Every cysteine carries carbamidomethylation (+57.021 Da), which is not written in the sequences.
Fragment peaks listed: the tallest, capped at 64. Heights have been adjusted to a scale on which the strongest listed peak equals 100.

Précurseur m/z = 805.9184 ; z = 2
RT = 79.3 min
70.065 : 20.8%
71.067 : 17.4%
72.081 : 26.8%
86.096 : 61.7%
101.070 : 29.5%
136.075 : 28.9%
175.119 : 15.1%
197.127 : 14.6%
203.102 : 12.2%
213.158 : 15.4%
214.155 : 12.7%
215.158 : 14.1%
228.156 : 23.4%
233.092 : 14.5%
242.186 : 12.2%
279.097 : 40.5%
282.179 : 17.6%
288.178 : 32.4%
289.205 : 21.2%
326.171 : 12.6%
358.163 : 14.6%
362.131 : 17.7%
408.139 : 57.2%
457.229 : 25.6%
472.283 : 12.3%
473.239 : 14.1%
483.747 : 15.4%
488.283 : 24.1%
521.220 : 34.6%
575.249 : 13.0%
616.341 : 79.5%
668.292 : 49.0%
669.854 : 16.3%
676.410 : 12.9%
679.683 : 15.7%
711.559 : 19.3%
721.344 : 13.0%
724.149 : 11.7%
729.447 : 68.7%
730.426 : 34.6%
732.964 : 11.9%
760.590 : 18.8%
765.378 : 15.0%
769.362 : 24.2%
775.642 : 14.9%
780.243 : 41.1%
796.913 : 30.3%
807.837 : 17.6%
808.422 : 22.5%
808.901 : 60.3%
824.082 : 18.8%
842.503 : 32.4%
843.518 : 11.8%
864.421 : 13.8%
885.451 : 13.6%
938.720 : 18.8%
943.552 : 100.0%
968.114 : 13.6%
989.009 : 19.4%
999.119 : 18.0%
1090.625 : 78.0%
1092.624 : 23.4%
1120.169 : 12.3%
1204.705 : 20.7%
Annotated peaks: 175.119 = y_1 +R, 488.283 = y_4 +AEL, 616.341 = y_5 +Q, 842.503 = y_7 +LI, 943.552 = y_8 +T, 472.283 = y_8^2, 1090.625 = y_9 +F, 279.097 = b_2 +YD, 408.139 = b_3 +E, 521.220 = b_4 +L, 668.292 = b_5 +F, 864.421 = b_7-18, 796.913 = precursor-18^2, 358.163 = int DEL, 86.096 = imm L/I, 101.070 = imm Q, 136.075 = imm Y
Peptide matches:
1. YDELFTLIQAELR, almost certain
Elemental formula: C74H115N17O23
Monoisotopic mass: 1609.8352 Da
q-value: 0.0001
Source protein: Cell division protein FtsA (ftsA, A0A7L9GLS0)
Residues: 301-313
Organism: Pseudomonas taiwanensis
Neutral mass: 1609.822 Da
Residues whose order the peaks leave open: Y1-D2, A10-L12

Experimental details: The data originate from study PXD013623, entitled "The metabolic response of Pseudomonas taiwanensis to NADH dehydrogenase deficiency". Organism of origin: Pseudomonas taiwanensis. The study tests whether the three respiratory-chain NADH dehydrogenases of the obligate aerobe Pseudomonas taiwanensis are essential, and how knocking out their genes affects physiology and metabolism. Proteomes of wild type and knockout strains were sampled at early, mid and late exponential growth. Conditions of this sample: strain: VLB120; material: cells. Cleaved with trypsin. Measurements were performed with 6550 iFunnel Q-TOF LC/MS as the instrument.